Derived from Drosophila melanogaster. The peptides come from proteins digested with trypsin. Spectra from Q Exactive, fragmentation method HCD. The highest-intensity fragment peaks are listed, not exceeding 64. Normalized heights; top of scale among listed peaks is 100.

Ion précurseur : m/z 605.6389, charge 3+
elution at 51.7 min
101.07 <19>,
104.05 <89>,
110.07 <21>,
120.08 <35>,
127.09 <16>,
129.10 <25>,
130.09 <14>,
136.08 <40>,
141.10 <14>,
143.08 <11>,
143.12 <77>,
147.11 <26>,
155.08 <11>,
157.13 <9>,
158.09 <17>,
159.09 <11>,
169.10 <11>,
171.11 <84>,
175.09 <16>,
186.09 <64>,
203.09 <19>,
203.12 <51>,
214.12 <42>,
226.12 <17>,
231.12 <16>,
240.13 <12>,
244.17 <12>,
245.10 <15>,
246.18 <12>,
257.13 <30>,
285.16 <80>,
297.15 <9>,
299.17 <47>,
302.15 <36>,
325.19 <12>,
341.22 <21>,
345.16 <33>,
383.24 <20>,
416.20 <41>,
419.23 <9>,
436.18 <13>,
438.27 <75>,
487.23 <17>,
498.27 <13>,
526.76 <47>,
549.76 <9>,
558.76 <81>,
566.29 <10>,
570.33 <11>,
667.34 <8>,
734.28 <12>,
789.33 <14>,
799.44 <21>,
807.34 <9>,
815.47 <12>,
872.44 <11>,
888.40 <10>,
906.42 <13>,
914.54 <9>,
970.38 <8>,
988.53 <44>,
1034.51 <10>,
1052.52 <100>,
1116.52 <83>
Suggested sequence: VAMVNAIPM(+15.99)NM(+15.99)LDHVK
Posterior probability: 99%
Modifications: oxidation on M9 and oxidation on M11; Chemical formula: C77H131N21O23S3; Mass error: +3.3 ppm; Protein: FACT complex subunit spt16 (dre4, Q8IRG6); Observed mass: 1813.895 Da
What each peak is:
147.11 y1
246.18 y2
383.24 y3
498.27 y4
872.44 y7
1116.52 y9
558.76 y9++
171.11 b2
302.15 b3
129.10 y1-H2O
130.09 y1-NH3
1052.52 y9-CH4SO
526.76 y9-CH4SO++
549.76 y9-H2O++
143.12 a2
285.16 internal VNA
299.17 internal NAI
345.16 internal MVN
416.20 internal AMVN
734.28 internal PM(+15.99)NM(+15.99)LD
104.05 imm(M)
110.07 imm(H)